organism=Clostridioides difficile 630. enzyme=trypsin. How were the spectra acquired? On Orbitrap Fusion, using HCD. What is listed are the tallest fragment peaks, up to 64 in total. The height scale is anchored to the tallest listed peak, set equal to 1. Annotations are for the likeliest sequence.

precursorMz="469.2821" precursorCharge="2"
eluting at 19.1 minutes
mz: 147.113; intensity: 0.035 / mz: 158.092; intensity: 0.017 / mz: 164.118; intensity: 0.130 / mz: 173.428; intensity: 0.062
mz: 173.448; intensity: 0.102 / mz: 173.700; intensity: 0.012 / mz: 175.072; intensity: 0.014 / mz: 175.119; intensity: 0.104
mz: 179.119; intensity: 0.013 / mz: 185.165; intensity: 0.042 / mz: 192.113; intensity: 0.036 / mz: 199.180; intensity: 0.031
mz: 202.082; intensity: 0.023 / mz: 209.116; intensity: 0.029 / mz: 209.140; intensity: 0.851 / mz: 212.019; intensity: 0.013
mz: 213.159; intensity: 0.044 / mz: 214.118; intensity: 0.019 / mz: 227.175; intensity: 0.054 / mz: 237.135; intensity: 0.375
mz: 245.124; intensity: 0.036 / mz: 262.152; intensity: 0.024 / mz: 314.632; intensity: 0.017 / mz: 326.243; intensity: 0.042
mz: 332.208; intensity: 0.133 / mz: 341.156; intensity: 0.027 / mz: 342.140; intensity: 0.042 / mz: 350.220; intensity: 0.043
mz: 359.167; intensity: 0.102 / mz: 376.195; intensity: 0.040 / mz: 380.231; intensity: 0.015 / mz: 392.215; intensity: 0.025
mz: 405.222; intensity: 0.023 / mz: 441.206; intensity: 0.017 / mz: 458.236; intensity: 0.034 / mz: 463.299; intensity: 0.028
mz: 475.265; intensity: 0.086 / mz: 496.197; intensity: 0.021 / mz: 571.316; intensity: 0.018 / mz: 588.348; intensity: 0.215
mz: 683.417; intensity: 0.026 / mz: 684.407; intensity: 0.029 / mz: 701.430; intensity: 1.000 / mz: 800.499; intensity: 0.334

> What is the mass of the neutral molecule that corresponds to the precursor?
936.550 Da, the result of (m/z minus 1.00728) times 2.

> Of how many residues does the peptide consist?
Length: 8 residues.

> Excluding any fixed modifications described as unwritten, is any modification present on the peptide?
None.

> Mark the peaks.
mz,ion
175.12,y1
262.15,y2
376.20,y3
475.27,y4
588.35,y5
701.43,y6
800.50,y7
237.14,b2
350.22,b3
463.30,b4
158.09,y1-NH3
245.12,y2-NH3
359.17,y3-NH3
458.24,y4-NH3
571.32,y5-NH3
683.42,y6-H2O
684.41,y6-NH3
332.21,b3-H2O
209.14,a2
185.17,int(VI-CO)
199.18,int(II-CO)
202.08,int(NS)
213.16,int(VI)
214.12,int(VN)
227.18,int(II)
326.24,int(VII)

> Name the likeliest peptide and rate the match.
  HVIIVNSR [very strong]

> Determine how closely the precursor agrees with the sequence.
Referenced to the computed m/z of 469.2825, the error is -0.9 ppm.